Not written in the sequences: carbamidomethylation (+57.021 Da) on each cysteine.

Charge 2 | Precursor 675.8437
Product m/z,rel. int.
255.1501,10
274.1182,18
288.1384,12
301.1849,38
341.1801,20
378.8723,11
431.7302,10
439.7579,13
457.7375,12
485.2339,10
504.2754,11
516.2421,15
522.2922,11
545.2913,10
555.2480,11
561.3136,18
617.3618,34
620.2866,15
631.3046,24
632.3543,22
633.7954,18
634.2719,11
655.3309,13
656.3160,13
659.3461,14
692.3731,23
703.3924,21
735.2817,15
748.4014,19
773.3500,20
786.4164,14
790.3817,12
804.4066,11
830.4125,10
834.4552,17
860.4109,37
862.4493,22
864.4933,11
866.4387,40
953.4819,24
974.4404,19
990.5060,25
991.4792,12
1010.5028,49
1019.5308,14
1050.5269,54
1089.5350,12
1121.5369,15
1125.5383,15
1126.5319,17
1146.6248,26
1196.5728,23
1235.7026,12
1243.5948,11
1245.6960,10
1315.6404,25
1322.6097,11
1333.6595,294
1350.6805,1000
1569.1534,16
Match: (+26)-KADGSYAAWLSR [0.25]
Peak identities:
  561.3136 y(4)
  632.3543 y(5)
  703.3924 y(6)
  866.4387 y(7)
  953.4819 y(8)
  1010.5028 y(9)
  1125.5383 y(10)
  1196.5728 y(11)
  341.1801 b(3)
  485.2339 b(5)
  790.3817 b(8)
  1089.5350 b(10)
  773.3500 b(8)-NH3
  1350.6805 precursor
  1126.5319 y(10) M+1

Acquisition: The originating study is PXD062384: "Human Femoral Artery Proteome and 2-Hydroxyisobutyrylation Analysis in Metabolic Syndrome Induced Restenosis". Sample species: Homo sapiens. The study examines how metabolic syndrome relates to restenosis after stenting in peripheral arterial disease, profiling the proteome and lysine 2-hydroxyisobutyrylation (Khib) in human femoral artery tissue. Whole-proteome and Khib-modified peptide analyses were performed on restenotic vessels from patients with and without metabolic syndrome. The peptides come from proteins digested with trypsin. Instrument of acquisition: timsTOF Pro. These are deconvoluted peaks, so an ion of higher charge, the precursor included, can appear at its 1+ m/z.